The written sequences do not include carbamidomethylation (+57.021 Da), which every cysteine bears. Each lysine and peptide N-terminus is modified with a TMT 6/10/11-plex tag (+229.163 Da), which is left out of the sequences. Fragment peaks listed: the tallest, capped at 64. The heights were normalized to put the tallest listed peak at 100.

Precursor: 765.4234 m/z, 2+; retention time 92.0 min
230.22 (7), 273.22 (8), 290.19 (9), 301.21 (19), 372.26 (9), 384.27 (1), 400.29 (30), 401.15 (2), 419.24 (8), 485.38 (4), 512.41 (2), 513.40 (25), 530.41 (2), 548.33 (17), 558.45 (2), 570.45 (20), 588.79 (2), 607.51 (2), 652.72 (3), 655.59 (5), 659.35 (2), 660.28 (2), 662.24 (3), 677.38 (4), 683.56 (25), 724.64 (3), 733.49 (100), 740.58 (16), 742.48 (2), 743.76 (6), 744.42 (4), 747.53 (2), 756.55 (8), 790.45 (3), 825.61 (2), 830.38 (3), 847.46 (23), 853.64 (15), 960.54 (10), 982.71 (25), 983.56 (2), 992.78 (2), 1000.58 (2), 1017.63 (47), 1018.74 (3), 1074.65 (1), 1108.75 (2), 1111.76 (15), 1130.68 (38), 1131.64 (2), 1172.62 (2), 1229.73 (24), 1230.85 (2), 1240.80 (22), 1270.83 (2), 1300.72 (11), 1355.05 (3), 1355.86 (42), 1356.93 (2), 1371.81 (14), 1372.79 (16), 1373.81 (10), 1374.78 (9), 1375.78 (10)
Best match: AVIGIGIEEEDR
Match confidence: near certain
Lower-ranked matches: none found
Mods: only the fixed ones
Calculated mass: 1528.8300 Da
Error: +1.5 ppm
Share of listed intensity explained: 68%
Bonds covered: 11 of 11
From protein: Pre-mRNA-processing factor 6 (PRPF6, O94906)
Order not fixed by the main ion series: none
Annotation:
  273.22 y2-NH3 or a1
  290.19 y2
  301.21 b1
  372.26 a2
  400.29 b2
  401.15 b2 isotope
  419.24 y3
  485.38 a3
  513.40 b3
  530.41 y4-H2O
  548.33 y4
  570.45 b4
  655.59 a5
  677.38 y5
  683.56 b5
  740.58 b6
  756.55 prec-H2O++
  790.45 y6
  825.61 a7
  830.38 y7-NH3
  847.46 y7
  853.64 b7
  960.54 y8
  982.71 b8
  983.56 b8 isotope
  1017.63 y9
  1018.74 y9 isotope
  1111.76 b9
  1130.68 y10
  1131.64 y10 isotope
  1229.73 y11
  1230.85 y11 isotope
  1240.80 b10
  1355.86 b11
  1356.93 b11 isotope

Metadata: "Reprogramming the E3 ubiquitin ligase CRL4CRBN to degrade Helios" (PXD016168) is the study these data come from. The biological source of the sample is Homo sapiens. The digestion used trypsin. The peptide ions were fragmented by CID; the mass spectrometer was Orbitrap Fusion Lumos. Expect fragment mass errors of up to 0.5 m/z.